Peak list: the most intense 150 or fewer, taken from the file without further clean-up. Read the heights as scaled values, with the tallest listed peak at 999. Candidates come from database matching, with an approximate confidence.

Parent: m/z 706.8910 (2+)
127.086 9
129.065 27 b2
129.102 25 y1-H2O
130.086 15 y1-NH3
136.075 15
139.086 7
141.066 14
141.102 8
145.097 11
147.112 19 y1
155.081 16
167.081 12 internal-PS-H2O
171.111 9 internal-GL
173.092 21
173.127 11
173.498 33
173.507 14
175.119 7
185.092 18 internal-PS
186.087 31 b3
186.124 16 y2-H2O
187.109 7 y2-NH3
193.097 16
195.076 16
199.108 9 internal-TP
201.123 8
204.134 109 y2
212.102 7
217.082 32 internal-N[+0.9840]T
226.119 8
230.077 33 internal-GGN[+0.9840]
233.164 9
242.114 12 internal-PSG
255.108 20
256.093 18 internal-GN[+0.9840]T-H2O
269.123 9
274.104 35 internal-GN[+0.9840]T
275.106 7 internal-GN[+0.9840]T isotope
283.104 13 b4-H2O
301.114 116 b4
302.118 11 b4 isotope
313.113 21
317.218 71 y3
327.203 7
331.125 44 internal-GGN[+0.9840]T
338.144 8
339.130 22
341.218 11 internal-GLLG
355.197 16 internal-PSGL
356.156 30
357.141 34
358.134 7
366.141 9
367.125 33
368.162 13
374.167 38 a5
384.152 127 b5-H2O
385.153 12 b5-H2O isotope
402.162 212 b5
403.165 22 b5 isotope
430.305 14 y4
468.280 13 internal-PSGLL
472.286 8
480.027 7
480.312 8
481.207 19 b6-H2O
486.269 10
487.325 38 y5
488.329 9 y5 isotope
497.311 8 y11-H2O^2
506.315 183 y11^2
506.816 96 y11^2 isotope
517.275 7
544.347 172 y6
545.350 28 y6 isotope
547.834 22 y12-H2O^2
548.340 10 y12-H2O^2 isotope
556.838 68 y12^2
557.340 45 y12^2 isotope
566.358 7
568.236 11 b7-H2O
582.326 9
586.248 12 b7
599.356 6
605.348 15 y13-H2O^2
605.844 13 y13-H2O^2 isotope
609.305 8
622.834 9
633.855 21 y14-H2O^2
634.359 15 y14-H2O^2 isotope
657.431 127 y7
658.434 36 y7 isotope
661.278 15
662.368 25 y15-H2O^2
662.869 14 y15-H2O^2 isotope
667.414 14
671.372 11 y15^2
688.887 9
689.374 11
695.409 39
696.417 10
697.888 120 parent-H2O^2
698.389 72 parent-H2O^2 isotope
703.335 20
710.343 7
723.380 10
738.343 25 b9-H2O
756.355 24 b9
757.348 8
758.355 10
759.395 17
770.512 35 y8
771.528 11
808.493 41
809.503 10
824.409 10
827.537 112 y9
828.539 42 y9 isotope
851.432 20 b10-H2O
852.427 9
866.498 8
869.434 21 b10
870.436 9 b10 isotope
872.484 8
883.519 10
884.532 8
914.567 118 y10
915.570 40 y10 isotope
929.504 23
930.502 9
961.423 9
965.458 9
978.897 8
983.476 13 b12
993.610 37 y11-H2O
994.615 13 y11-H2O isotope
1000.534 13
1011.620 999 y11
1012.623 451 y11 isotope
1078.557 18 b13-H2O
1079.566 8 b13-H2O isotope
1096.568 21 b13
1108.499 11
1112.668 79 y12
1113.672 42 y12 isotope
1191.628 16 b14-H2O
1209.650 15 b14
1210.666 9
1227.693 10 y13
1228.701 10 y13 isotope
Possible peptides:
* AGGN[+0.9840]TPSGLLGGLLGK (prob. 0.99)
Modifications: deamidation on N4 | Share of listed intensity explained: 83% | Bonds covered: 15 of 15 | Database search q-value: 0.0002 | Protein match: BPI fold-containing family A member 1 (BPIFA1, Q5XW65) | Protein's organism: Sus scrofa | Order not fixed by the main ion series: none

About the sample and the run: The sample was prepared from Sus scrofa. Sample conditions: material: vocal fold; treatment: native (not decellularized). Proteins were proteolysed with trypsin. Analysis was carried out on Orbitrap Fusion.